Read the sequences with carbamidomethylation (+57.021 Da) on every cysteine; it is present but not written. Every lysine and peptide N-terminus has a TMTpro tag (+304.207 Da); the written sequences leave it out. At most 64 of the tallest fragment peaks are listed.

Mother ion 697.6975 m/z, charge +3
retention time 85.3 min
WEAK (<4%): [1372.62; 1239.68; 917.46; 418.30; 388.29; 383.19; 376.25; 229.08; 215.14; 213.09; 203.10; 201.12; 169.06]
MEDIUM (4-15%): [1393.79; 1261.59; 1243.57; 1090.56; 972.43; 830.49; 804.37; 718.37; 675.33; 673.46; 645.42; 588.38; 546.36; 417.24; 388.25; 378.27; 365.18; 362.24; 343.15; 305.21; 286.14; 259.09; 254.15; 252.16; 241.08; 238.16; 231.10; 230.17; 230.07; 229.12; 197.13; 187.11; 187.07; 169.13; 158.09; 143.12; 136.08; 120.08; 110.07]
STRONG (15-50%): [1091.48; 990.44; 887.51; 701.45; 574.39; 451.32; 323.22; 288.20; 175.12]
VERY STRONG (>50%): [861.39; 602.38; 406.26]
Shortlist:
- TPVVEGLTEGEEEELR, confident
PTMs: only the fixed ones
Molecular formula: C83[13C]7H148N20[15N]2O34
Precursor error: +0.1 ppm
Backbone bonds with an ion: 13 of 15
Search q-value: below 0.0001
Source protein: Tumor protein D54 (Tpd52l2, Q9CYZ2)
Organism: Mus musculus
Precursor neutral mass: 2090.071 Da
What each peak is:
175.12,y1
288.20,y2
417.24,y3
675.33,y5
804.37,y6
861.39,y7
990.44,y8
1091.48,y9
1261.59,y11
406.26,b1
602.38,b3
701.45,b4
830.49,b5
887.51,b6
158.09,y1-NH3
972.43,y8-H2O
1243.57,y11-H2O
1372.62,y12-H2O
378.27,a1
574.39,a3
673.46,a4
169.06,internal-EG-H2O
169.13,internal-PV-CO
187.07,internal-EG
197.13,internal-PV
201.12,internal-VE-CO
203.10,internal-TE-CO
213.09,internal-TE-H2O
215.14,internal-LT
229.12,internal-VE
231.10,internal-TE
241.08,internal-EE-H2O
259.09,internal-EE
286.14,internal-VEG
305.21,whole tag

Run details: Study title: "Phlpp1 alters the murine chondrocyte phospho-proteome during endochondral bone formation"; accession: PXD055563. The biological source of the sample is Mus musculus. Sample conditions: material: chondrocytes; extract: total protein (unenriched); fraction: 09. Protein digestion was performed with trypsin. Run on Orbitrap Fusion Lumos.